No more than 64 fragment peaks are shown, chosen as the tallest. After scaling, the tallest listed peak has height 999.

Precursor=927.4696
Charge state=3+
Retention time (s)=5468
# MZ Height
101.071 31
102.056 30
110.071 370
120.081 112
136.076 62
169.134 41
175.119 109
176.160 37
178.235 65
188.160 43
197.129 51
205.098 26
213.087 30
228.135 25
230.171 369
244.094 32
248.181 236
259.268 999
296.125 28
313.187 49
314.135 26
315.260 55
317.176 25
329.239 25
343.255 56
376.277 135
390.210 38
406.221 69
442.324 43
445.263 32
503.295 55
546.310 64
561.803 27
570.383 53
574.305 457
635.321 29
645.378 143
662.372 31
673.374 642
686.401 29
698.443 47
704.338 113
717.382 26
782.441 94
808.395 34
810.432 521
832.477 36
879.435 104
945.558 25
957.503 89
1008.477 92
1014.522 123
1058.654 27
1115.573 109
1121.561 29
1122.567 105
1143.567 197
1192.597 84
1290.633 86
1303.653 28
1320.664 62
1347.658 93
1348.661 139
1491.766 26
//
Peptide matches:
1. (+229.16)-GGTEVHFGEFGIQALEASW(+31.99)ITNR, 90%
Calculated monoisotopic mass: 2779.3768 Da
Error: +3.6 ppm
Intensity explained: 64%
Cleavages seen: 18 of 22
Protein: Large ribosomal subunit protein uL16 (rplP, P14577)
Residues: 23-45
Peak assignments:
- 101.07: immonium Q
- 102.06: immonium E
- 110.07: immonium H
- 120.08: immonium F
- 175.12: y1
- 205.10: int(FG)
- 230.17: whole tag
- 313.19: int(IQA)
- 390.21: y3
- 445.26: b3
- 503.30: y4
- 546.31: a4
- 574.31: b4
- 645.38: a5
- 673.37: b5
- 704.34: y5-NH3
- 717.38: y12(2+)
- 782.44: a6
- 808.40: y6
- 810.43: b6
- 879.44: y7
- 957.50: b7
- 1008.48: y8
- 1014.52: b8
- 1115.57: a9
- 1121.56: y9
- 1143.57: b9
- 1192.60: y10
- 1290.63: b10
- 1303.65: b22(2+)
- 1320.66: y11
- 1347.66: b11
- 1348.66: b11 13C

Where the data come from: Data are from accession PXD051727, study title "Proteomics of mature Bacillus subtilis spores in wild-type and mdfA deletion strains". Sample source (organism): Bacillus subtilis PY79. Conditions of this sample: strain: PY79; material: mature spores; extract: high pH reversed-phase peptide fraction; fraction: 5. Protein cleavage by trypsin. The measurements were made on Orbitrap Fusion.